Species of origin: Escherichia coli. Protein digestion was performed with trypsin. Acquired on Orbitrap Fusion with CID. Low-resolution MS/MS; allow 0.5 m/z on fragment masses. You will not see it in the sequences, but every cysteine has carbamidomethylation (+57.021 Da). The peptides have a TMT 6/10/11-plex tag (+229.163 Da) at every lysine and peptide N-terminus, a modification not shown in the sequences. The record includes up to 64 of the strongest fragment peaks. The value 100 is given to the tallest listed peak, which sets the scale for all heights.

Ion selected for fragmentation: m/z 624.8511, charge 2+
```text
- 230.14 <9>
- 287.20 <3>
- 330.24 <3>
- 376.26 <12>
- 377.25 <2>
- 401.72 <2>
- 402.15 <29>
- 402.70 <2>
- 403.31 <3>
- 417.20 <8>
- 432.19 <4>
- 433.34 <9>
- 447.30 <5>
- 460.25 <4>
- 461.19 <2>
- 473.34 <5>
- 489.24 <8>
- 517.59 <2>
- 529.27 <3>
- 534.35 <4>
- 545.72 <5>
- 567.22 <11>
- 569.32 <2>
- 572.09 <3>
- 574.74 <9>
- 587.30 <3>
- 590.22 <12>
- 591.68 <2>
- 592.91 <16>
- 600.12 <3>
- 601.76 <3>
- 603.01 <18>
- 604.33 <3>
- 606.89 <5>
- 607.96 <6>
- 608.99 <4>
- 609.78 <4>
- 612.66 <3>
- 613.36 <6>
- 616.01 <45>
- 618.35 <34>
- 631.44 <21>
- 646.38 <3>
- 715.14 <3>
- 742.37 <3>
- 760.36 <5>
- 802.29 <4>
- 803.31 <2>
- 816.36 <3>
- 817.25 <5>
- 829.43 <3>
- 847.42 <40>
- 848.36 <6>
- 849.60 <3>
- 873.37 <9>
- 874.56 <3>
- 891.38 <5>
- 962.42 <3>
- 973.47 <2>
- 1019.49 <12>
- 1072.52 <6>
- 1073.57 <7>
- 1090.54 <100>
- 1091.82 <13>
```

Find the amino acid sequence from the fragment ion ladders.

Precursor m/z 624.8511, charge 2+, neutral mass 1247.688 Da.

y series, reading in from the C-terminus, initial value water plus a proton (19.018):
y1 376.26: +357.24 = K(+229.16)
y2 433.34: +57.08 = G
y3 534.35: +101.01 = T
y4 631.44: +97.09 = P
y5 760.36: +128.92 = E
y6 847.42: +87.06 = S
y7 962.42: +115.00 = D
Step from the last y ion to MH+: 286.27 = G with the terminal +229.16

b-ion series, N-terminus onward, starting at 1.007 (a proton):
b1 287.20: +286.19 = G with the terminal +229.16
b2 402.15: +114.95 = D
b3 489.24: +87.09 = S
b4 618.35: +129.11 = E
b6 816.36: +198.01 = a gap, perhaps P + T, or V + V
b7 873.37: +57.01 = G
From the last b ion to the whole peptide (MH+ - H2O): 357.31 = K(+229.16)

The assignment is GDSEPTGK, and calculation gives its mass as 1247.676 Da.

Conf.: 99%
Fragment assignments:
376.26: y1
433.34: y2
534.35: y3
631.44: y4
760.36: y5
847.42: y6
962.42: y7
287.20: b1
402.15: b2
489.24: b3
618.35: b4
816.36: b6
873.37: b7
613.36: y4-18
742.37: y5-18
829.43: y6-18
590.22: a4
616.01: parent-18^2
377.25: y1 isotope
848.36: y6 isotope
874.56: b7 isotope